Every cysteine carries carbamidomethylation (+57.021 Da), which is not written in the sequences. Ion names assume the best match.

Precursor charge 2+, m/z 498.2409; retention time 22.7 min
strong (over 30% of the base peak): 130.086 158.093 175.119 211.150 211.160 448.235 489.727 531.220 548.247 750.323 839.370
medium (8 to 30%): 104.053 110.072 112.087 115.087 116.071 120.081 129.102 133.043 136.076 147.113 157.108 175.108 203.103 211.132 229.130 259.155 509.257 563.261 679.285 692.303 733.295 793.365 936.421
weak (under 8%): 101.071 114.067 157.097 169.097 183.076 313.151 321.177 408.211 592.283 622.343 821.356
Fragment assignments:
mz,ion
175.12,y_1
448.24,y_4
563.26,y_5
692.30,y_6
839.37,y_7
548.25,b_4
679.29,b_5
750.32,b_6
821.36,b_7
157.11,y_1-H2O
158.09,y_1-NH3
229.13,y_2-NH3
531.22,b_4-NH3
733.30,b_6-NH3
793.37,a_7
489.73,p-NH3^2
104.05,immonium M
112.09,immonium R-NH3
120.08,immonium F
ID: RFEDMAAR
Conf.: 0.99
Molecular formula: C41H66N14O13S | Share of listed intensity explained: 58% | Bond coverage: 7 of 7 | Observed mass: 994.467 Da | Residues the ladder does not order: none

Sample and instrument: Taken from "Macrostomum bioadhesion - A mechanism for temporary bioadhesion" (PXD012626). Biological source: Macrostomum lignano. Experimental condition: strain: DV1; material: tail tissue; extract: deglycosylated. The proteins had been digested by trypsin. Which instrument and fragmentation? Q Exactive and HCD.